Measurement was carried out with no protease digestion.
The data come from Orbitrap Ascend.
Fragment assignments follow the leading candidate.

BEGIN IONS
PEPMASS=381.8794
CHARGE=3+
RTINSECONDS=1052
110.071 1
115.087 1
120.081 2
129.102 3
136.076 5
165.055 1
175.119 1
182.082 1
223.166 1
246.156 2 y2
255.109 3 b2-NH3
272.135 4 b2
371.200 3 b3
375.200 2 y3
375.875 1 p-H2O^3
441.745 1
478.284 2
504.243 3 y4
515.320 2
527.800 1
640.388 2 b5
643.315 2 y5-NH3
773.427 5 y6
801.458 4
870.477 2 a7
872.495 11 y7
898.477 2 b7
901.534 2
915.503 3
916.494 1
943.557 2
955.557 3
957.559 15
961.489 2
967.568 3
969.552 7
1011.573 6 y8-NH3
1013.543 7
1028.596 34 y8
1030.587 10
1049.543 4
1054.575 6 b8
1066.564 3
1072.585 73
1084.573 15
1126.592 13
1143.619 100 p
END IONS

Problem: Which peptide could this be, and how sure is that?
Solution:
1) DRVLREERA | 99%

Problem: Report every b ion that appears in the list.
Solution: b2, b3, b5, b7 and b8.